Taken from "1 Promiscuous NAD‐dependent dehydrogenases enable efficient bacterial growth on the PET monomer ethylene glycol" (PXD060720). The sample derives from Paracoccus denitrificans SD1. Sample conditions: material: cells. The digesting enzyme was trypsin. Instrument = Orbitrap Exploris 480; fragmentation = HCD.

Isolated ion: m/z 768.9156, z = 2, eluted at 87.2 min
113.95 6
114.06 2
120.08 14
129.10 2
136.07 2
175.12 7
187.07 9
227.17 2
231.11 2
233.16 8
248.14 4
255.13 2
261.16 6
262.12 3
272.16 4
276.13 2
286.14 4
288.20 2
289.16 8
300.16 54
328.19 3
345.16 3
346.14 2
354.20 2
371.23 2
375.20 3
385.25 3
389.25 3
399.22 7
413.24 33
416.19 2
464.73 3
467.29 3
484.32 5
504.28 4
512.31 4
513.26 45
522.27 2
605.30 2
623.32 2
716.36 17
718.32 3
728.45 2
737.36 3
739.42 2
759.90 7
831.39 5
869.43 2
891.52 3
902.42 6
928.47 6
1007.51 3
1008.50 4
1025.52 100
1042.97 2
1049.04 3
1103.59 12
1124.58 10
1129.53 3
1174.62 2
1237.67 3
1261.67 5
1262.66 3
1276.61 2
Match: DALLVPPIWQDGGR
Match confidence: 0.90
Lower-ranked matches: -
Theoretical neutral mass: 1535.8096 Da | Precursor error: +4.6 ppm | Backbone bonds with an ion: 8 of 13 | Protein: Binding-protein-dependent transport systems inner membrane component (Pden_1669, A1B2M2) | Species: Paracoccus denitrificans | Neutral mass: 1535.817 Da
Fragment assignments: [(175.12, "y1"), (187.07, "b2"), (227.17, "internal LL"), (272.16, "a3"), (289.16, "y3"), (300.16, "b3"), (385.25, "a4"), (413.24, "b4"), (464.73, "y8++"), (512.31, "b5"), (513.26, "y9++"), (718.32, "y6"), (737.36, "internal PPIWQD"), (928.47, "y8"), (1007.51, "y9-H2O"), (1025.52, "y9"), (1124.58, "y10"), (1237.67, "y11")]